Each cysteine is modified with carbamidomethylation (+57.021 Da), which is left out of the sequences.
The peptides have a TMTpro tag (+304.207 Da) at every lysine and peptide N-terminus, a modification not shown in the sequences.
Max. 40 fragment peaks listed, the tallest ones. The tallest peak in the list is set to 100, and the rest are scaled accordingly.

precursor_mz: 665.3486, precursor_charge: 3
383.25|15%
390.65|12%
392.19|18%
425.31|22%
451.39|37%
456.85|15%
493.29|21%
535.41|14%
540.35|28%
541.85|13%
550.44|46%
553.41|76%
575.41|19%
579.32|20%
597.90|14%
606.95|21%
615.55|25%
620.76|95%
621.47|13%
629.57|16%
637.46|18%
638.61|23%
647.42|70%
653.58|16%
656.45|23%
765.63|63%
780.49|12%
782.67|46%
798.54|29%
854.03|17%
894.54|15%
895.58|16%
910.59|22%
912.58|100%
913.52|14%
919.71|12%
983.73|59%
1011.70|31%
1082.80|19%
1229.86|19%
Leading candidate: TFLVW[Dioxidation]VNEEDHLR - fairly confident
Modified residues: dioxidation on W5; Precursor mass error: +0.5 ppm; Cleavages seen: 9 of 12; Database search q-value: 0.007; Protein match: Creatine kinase B-type (CKB, P12277); Taxon: Homo sapiens; Precursor neutral mass: 1993.024 Da; Order not fixed by the main ion series: T1-F2, L3-V4
Interpreted peaks: 425.31 [y3] | 456.85 [y7++] | 535.41 [b2-H2O] | 540.35 [y4] | 541.85 [b6++] | 553.41 [b2] | 615.55 [y9++] | 638.61 [a3] | 765.63 [b4] | 780.49 [y6-H2O] | 798.54 [y6] | 854.03 [b11++] | 894.54 [y7-H2O] | 895.58 [y7-NH3] | 910.59 [b12++] | 912.58 [y7] | 913.52 [y7 isotope] | 983.73 [b5] | 1011.70 [y8] | 1082.80 [b6]

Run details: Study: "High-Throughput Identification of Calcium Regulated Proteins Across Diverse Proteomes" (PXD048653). The sample comes from Homo sapiens. Recorded for this sample: strain: HEK293T; material: cell lysate, soluble fraction after heating; treatment: thermal gradient 42-62 °C (PISA). The proteins were cleaved with trypsin. Acquisition: CID on Orbitrap Eclipse. The fragment scans are low resolution (about ±0.5 m/z).